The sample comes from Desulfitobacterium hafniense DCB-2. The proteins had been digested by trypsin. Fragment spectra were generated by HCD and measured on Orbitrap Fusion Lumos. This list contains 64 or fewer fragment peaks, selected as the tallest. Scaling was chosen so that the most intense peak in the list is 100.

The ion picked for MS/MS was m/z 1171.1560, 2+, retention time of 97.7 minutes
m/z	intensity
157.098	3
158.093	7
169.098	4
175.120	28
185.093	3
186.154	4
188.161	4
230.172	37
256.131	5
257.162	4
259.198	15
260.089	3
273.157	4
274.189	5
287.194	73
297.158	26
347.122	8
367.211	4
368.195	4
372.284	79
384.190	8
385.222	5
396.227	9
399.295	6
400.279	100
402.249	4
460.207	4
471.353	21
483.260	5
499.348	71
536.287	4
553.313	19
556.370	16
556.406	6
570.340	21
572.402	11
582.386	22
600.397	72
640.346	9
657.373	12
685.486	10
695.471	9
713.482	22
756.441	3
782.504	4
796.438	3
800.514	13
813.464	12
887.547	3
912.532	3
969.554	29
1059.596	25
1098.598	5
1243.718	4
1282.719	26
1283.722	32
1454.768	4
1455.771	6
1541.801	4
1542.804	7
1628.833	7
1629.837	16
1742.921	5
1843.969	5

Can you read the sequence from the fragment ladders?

Precursor: m/z 1171.1560; charge: 2+; neutral mass: 2340.297 Da.

The y ladder begins at 19.018 (water plus a proton) and is read from the C-terminus:
y1 175.120: +156.102 = R
y2 274.189: +99.069 = V
y3 402.249: +128.060 = Q
y5 570.340: +168.091 = a gap that fits A + P (order open)
y6 657.373: +87.033 = S
y7 756.441: +99.068 = V
y8 813.464: +57.023 = G
y9 912.532: +99.068 = V
y10 969.554: +57.022 = G
y11 1098.598: +129.044 = E
y13 1282.719: +184.121 = a gap that fits A + L/I (order open)
y15 1454.768: +172.049 = a gap that fits D + G (order open)
y16 1541.801: +87.033 = S
y17 1628.833: +87.032 = S
The whole peptide (MH+) lies 712.47 above the last y ion, matching a gap (residues unknown)

Reading the b ions from the N-terminus, with a proton (1.007) as the start:
b1 287.194: +286.187 = G with the terminal +229.16
b2 400.279: +113.085 = L/I
b3 499.348: +99.069 = V
b4 600.397: +101.049 = T
b5 713.482: +113.085 = L/I
b6 800.514: +87.032 = S
b7 887.547: +87.033 = S
b9 1059.596: +172.049 = a gap that fits D + G (order open)
b11 1243.718: +184.122 = a gap that fits A + L/I (order open)

These singly charged ions give only part of the sequence: (+229.16)-GLVTLSS<172.049><184.122>EGVGVS<168.091>QVR. L = Leu or Ile.

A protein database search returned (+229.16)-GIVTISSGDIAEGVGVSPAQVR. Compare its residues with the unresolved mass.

The gap of 172.049 is GD, calculated 172.048.
The gap of 184.122 is IA, calculated 184.121.
The gap of 168.091 is PA, calculated 168.090.
The peptide's calculated mass is 2340.285 Da.

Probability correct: 99%
Peak assignments: 400.279 -> b2, 372.284 -> a2, 287.194 -> b1, 600.397 -> b4, 499.348 -> b3, 230.172 -> tag ion, 1283.722 -> y13 isotope, 969.554 -> y10, 175.120 -> y1, 297.158 -> internal PAQ, 1282.719 -> y13, 1059.596 -> b9, 713.482 -> b5, 582.386 -> b4-H2O, 471.353 -> a3, 570.340 -> y5, 553.313 -> y5-NH3, 259.198 -> a1, 800.514 -> b6, 657.373 -> y6, 813.464 -> y8, 572.402 -> a4, 685.486 -> a5, 640.346 -> y6-NH3, 695.471 -> b5-H2O, 396.227 -> internal PAQV, 384.190 -> internal SPAQ, 347.122 -> internal SSGD, 1628.833 -> y17, 158.093 -> y1-NH3, 1455.771 -> y15 isotope, 1098.598 -> y11, 274.189 -> y2, 256.131 -> internal SPA, 385.222 -> y3-NH3, 402.249 -> y3, 1454.768 -> y15, 257.162 -> y2-NH3, 169.098 -> internal PA, 782.504 -> b6-H2O, 1541.801 -> y16, 1243.718 -> b11, 157.098 -> internal GV, 912.532 -> y9, 185.093 -> internal SP, 756.441 -> y7, 887.547 -> b7, 796.438 -> y8-NH3, 260.089 -> internal SGD